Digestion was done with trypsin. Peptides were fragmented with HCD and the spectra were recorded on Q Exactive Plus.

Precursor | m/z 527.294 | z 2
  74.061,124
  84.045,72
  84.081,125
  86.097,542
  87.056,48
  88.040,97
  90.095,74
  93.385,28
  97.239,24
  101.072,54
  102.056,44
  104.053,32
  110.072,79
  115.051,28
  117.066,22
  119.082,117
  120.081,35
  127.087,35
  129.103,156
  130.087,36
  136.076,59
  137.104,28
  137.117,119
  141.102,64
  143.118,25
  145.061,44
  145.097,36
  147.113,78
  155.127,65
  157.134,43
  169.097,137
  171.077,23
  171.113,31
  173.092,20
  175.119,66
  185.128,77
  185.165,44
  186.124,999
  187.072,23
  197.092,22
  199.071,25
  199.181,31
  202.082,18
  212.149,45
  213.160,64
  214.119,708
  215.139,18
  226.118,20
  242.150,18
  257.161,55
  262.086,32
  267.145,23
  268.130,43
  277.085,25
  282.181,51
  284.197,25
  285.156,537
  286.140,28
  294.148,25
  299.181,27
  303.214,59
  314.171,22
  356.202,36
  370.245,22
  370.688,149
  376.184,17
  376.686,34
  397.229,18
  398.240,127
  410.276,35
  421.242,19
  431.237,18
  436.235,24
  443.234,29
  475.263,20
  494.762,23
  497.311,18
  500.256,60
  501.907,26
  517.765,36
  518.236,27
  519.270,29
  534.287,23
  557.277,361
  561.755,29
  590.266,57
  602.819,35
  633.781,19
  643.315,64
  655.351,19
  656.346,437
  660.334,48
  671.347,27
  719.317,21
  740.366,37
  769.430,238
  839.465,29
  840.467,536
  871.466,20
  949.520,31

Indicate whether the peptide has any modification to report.
Yes - a heavy SILAC label on K12.

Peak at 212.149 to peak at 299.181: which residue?
The distance between the peaks is 87.032, which fits the residue mass of serine (S), 87.032.

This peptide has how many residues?
A total of 12 residues.

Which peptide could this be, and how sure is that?
NVAIVGGSGSGK(+8.01)
Assignment confidence: 0.99
Next best: none found

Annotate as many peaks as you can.
186.124 -> a2, 214.119 -> b2, 86.097 -> imm. L/I, 285.156 -> b3, 840.467 -> y10, 656.346 -> y8, 557.277 -> y7, 769.430 -> y9, 398.240 -> b4, 137.117 -> y1-H2O, 185.128 -> internal AI, 155.127 -> y1, 213.160 -> internal IV, 500.256 -> y6, 257.161 -> a3, 87.056 -> a1, 212.149 -> y2, 185.165 -> internal IV-CO, 145.061 -> internal GS, 157.134 -> internal AI-CO, 268.130 -> b3-NH3, 356.202 -> y4, 171.113 -> internal VA, 443.234 -> y5, 115.051 -> internal GG, 299.181 -> y3, 284.197 -> internal VAI, 143.118 -> internal VA-CO, 267.145 -> b3-H2O, 197.092 -> b2-NH3, 117.066 -> internal GS-CO, 370.245 -> a4, 202.082 -> internal GGS, 497.311 -> b5

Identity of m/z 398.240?
It is b4 at m/z 398.240: the first 4 residues (NVAI), charge 1+.

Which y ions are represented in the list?
y1, y2, y3, y4, y5, y6, y7, y8, y9 and y10.

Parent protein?
Iron-sulfur clusters transporter ABCB7, mitochondrial (ABCB7, Q9W0C5), residues 513 to 524 (shared; other genes: 1).